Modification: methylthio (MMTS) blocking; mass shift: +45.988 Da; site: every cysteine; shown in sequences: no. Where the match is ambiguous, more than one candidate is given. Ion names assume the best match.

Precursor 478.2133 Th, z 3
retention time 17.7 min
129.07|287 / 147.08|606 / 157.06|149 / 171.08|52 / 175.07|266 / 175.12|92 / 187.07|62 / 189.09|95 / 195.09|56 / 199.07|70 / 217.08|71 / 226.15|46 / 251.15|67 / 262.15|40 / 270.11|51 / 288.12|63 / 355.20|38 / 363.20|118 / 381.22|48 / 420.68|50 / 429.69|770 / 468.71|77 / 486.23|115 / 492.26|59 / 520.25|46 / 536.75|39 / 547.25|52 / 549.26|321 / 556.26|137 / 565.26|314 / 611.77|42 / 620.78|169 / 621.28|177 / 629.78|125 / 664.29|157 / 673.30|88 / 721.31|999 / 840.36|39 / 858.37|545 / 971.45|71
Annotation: y1 +R 175.12; y2 +S 262.15; y3 +T 363.20; y5 +GE 549.26; y6 +D 664.29; y7 +G 721.31; y8 +H 858.37; y8 2+ 429.69; y9 +L 971.45; y9 2+ 486.23; y10 2+ +T 536.75; y11 2+ +G 565.26; y12 2+ +E 629.78; y13 2+ +S 673.30; b2 +SS 175.07; y8-H2O 840.36; y8-H2O 2+ 420.68; y11-H2O 2+ 556.26; y12-H2O 2+ 620.78; b2-H2O 157.06; a2 147.08; internal TS-H2O 171.08; internal EG 187.07; internal TS 189.09; internal HG 195.09; internal SE-H2O 199.07; internal SE 217.08; internal LH 251.15; internal EGT-H2O 270.11; internal EGT 288.12; y12-H2O 2+ M+1 621.28
Rank 1: SSEGTLHGDGETSR
ID confidence: 0.99
Next best: none close
Calculated mass: 1431.6226 Da
Precursor mass error: -3.2 ppm
Share of listed intensity explained: 90%
Bond coverage: 12 of 13
Measured neutral mass: 1431.618 Da
Specificity: one end was not made by the enzyme
Order taken from the database: G10-E11

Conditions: Species: Marchantia polymorpha. Digestion of the proteins employed trypsin. The mass spectrometer used was Orbitrap Exploris 480, with HCD as the fragmentation method.